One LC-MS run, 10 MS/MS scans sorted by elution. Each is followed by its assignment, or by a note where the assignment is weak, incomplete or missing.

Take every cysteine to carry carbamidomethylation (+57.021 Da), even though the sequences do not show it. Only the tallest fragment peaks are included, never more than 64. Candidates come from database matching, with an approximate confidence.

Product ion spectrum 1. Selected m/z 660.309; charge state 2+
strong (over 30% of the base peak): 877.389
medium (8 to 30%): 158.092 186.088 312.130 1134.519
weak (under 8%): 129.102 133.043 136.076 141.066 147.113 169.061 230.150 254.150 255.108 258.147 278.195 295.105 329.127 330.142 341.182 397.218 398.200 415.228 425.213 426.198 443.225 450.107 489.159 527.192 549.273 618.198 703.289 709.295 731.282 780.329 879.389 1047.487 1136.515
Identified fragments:
m/z 129.102: y1-H2O
m/z 133.043: Imm-C(cam)
m/z 147.113: y1
m/z 158.092: a2
m/z 169.061: b2-NH3
m/z 186.088: b2
m/z 255.108: b3-H2O
m/z 258.147: SGI internal
m/z 312.130: b4-H2O
m/z 329.127: PAC internal
m/z 330.142: b4
m/z 415.228: a5
m/z 425.213: b5-H2O
m/z 426.198: b5-NH3
m/z 443.225: b5
m/z 489.159: PACC internal
m/z 549.273: y4
m/z 618.198: PACCE internal
m/z 709.295: y5
m/z 731.282: PACCEL internal
m/z 780.329: y6
m/z 877.389: y7
m/z 1047.487: y9
m/z 1134.519: y10
Proposed peptide: NASGIPACCELK, very high

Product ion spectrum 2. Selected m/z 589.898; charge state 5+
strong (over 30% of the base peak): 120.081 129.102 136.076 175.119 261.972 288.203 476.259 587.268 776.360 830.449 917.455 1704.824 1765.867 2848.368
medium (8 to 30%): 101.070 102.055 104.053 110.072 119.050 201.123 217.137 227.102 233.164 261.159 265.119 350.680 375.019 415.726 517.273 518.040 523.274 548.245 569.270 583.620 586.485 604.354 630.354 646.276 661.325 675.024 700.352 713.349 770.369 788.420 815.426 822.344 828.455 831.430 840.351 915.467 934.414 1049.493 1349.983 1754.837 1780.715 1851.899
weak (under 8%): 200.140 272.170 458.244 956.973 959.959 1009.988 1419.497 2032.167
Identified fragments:
m/z 101.070: Imm-Q
m/z 102.055: Imm-E
m/z 120.081: Imm-F
m/z 136.076: Imm-Y
m/z 175.119: y1
m/z 227.102: PE internal
m/z 265.119: YT internal
m/z 415.726: y7++
m/z 476.259: y4
m/z 586.485: precursor-NH3^5
m/z 604.354: y5
m/z 770.369: y13-NH3++
m/z 830.449: y7
m/z 917.455: b16-H2O++
m/z 1009.988: y17-H2O++
m/z 1049.493: b18-H2O++
m/z 1704.824: b15
m/z 1851.899: b16
m/z 2848.368: y24
Proposed peptide: PSQVRPEDNLRPEGEFYTPEKPGFR, high

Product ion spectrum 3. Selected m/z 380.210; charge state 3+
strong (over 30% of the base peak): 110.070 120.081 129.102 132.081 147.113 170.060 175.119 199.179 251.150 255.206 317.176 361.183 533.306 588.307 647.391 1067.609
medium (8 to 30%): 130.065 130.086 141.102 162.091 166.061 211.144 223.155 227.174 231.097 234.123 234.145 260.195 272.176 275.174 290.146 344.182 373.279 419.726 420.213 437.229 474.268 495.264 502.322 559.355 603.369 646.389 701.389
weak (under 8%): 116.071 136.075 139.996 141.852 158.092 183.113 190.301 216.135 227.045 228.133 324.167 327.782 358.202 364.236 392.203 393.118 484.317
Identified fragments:
m/z 110.070: Imm-H
m/z 158.092: y1-NH3
m/z 175.119: y1
m/z 272.176: a2
m/z 290.146: y2
m/z 324.167: b5-NH3++
m/z 361.183: y3
m/z 364.236: LHI internal
m/z 419.726: y7++
m/z 437.229: b3
m/z 474.268: y4
m/z 588.307: y5
m/z 701.389: y6
Proposed peptide: WLHINLADR at M+1, very high

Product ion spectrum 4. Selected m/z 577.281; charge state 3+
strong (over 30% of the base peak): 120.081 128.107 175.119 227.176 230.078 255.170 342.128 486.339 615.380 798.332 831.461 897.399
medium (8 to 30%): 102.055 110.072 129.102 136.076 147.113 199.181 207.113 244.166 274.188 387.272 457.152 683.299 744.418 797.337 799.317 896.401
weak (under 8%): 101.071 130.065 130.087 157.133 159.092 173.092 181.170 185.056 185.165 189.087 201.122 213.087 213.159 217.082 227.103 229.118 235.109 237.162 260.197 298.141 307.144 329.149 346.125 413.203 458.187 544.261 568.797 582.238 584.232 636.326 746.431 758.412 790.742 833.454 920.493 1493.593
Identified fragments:
m/z 102.055: Imm-E
m/z 175.119: y1
m/z 230.078: b2
m/z 274.188: y2
m/z 342.128: DPE internal
m/z 346.125: SEE internal
m/z 387.272: y3
m/z 458.187: b4
m/z 486.339: y4
m/z 615.380: y5
m/z 636.326: y11++
m/z 744.418: y6
m/z 799.317: b7
m/z 831.461: y7
Proposed peptide: DNLDPEDVSEEVIVR at M+1, very high

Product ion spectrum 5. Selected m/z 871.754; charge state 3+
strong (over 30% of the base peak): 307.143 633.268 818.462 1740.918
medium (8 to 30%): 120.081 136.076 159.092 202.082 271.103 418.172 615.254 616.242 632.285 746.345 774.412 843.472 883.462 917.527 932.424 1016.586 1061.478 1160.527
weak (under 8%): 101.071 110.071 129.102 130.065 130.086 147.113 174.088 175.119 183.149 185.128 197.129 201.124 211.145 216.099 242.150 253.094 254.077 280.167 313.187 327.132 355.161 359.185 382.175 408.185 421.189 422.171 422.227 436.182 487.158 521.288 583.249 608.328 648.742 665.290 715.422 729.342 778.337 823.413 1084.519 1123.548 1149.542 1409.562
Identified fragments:
m/z 101.071: Imm-Q
m/z 120.081: Imm-F
m/z 129.102: y1-H2O
m/z 130.086: y1-NH3
m/z 147.113: y1
m/z 159.092: y3-H2O++
m/z 422.227: y4
m/z 521.288: y5
m/z 608.328: y6
m/z 778.337: b8
m/z 818.462: y8
m/z 917.527: y9
m/z 1016.586: y10
m/z 1409.562: b13
Proposed peptide: FTADGSQADENCLWVVPISVSTSK at M+2, high

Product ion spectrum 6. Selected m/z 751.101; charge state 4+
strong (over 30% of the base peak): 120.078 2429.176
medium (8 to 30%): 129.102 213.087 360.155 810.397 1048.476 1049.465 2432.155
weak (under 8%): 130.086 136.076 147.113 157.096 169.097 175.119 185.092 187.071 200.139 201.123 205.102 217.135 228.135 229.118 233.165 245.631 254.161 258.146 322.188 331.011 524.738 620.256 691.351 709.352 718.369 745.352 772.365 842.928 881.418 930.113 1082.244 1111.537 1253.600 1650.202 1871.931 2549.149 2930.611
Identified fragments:
m/z 175.119: y1
m/z 185.092: a2
m/z 213.087: b2
m/z 360.155: b3
m/z 524.738: y8++
m/z 881.418: y21+++
m/z 1048.476: y8
Proposed peptide: DPFPDPRPIECN(+0.98)CLLKPAICDMWR, very low; else DPFPDPRPIECNCLLKPAICDMWR at M+1, very low
Deamidation and a 13C precursor both add about 1 Da.

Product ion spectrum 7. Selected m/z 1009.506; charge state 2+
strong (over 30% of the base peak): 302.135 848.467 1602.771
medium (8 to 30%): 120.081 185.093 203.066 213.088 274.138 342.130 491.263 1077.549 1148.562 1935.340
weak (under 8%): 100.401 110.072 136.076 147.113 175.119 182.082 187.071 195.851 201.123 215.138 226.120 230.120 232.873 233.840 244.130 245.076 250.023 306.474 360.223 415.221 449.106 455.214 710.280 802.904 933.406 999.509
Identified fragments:
m/z 120.081: Imm-F
m/z 147.113: y1
m/z 185.093: PD-CO internal
m/z 203.066: b2
m/z 213.088: PD internal
m/z 244.130: y2-NH3
m/z 245.076: DE internal
m/z 274.138: a3
m/z 302.135: b3
m/z 342.130: PDE internal
m/z 360.223: y3
m/z 415.221: b4
m/z 455.214: IPDE internal
m/z 491.263: y4
m/z 848.467: y7
m/z 1077.549: y9
m/z 1148.562: y10
m/z 1602.771: y14
Proposed peptide: SDVIPDELANDPIFMVNK at M+1, very high

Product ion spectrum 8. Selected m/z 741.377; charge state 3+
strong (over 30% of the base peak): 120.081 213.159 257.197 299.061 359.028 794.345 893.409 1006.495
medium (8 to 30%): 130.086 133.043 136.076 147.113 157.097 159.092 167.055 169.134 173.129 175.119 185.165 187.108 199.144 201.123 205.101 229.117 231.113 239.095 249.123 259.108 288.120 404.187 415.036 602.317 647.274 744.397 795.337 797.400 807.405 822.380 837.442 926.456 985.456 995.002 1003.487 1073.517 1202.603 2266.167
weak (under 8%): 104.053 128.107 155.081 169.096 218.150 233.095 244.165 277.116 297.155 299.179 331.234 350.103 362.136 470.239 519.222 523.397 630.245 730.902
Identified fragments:
m/z 104.053: Imm-M
m/z 120.081: Imm-F
m/z 133.043: Imm-C(cam)
m/z 175.119: y1
m/z 185.165: a2
m/z 213.159: b2
m/z 288.120: TDA internal
m/z 404.187: y3
m/z 519.222: y4
m/z 630.245: y5-NH3
m/z 647.274: y5
m/z 744.397: b7
m/z 794.345: y6
m/z 893.409: y7
m/z 1003.487: b9
m/z 1006.495: y8
Proposed peptide: LVMITDAVCP(+15.99)VLVFQDNDR at M+1, low; else LVM(+15.99)ITDAVCPVLVFQDNDR at M+1, low
Localization is not certain.

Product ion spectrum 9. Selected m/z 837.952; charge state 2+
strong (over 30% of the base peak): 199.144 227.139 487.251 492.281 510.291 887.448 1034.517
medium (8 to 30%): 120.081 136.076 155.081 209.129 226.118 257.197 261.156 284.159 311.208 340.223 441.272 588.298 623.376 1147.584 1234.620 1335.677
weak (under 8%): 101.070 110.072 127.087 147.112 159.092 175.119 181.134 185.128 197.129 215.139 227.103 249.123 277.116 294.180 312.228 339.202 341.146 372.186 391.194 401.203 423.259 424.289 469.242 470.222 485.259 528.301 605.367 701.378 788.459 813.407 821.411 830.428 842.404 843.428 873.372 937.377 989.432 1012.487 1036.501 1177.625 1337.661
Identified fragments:
m/z 120.081: Imm-F
m/z 147.112: y1
m/z 197.129: IT-H2O internal
m/z 199.144: a2
m/z 209.129: b2-H2O
m/z 215.139: IT internal
m/z 227.103: PE internal
m/z 227.139: b2
m/z 261.156: y2
m/z 312.228: a3
m/z 340.223: b3
m/z 341.146: PEN internal
m/z 372.186: y3-H2O
m/z 401.203: GELT internal
m/z 423.259: b4-H2O
m/z 441.272: b4
m/z 469.242: y4-H2O
m/z 470.222: y4-NH3
m/z 487.251: y4
m/z 510.291: b5-H2O
m/z 528.301: b5
m/z 588.298: y5
m/z 623.376: b6-H2O
m/z 701.378: y6
m/z 788.459: b7
m/z 813.407: y7-NH3
m/z 830.428: y7
m/z 887.448: y8
m/z 1034.517: y9
m/z 1147.584: y10
m/z 1234.620: y11
m/z 1335.677: y12
Proposed peptide: (+42.01)-ALITSIFGELTPENK, high

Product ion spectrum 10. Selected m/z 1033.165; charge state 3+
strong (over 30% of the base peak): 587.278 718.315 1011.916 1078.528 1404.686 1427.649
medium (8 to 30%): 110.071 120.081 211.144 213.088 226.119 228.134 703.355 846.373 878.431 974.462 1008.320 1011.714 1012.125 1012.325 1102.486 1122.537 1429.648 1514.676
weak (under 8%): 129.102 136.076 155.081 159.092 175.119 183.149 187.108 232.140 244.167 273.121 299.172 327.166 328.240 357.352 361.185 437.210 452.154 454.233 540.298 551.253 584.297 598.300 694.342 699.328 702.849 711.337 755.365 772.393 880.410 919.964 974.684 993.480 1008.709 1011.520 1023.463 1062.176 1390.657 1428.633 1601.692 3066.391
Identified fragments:
m/z 120.081: Imm-F
m/z 136.076: Imm-Y
m/z 159.092: Imm-W
m/z 175.119: y1
m/z 213.088: PD internal
m/z 228.134: b2
m/z 232.140: y2
m/z 299.172: b3
m/z 361.185: y3
m/z 587.278: y5
m/z 699.328: b6-H2O
m/z 718.315: y6
m/z 846.373: y7
m/z 880.410: b7
m/z 993.480: b8
m/z 1102.486: y9
m/z 1122.537: b9
m/z 1390.657: y23-H2O++
m/z 1427.649: y12
m/z 1514.676: y13
m/z 1601.692: y14
Proposed peptide: VQATWMYLEP(+15.99)IFSSPDIQQQMPEEGR at M+1, high

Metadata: Sample organism: Drosophila melanogaster. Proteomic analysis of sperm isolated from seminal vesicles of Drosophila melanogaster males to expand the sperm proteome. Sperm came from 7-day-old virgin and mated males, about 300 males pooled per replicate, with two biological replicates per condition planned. Sperm in LDS buffer with reducing agent, 1D SDS-PAGE, in-gel trypsin digestion; nano C18 EASY-spray column, 120 min acetonitrile gradient; Q Exactive, data-dependent Top 20 MS/MS. Sample conditions: strain: w1118; material: sperm from seminal vesicles; time: 7 days old; medium: cornmeal medium. Digestion of the proteins employed trypsin. Acquisition instrument: Q Exactive.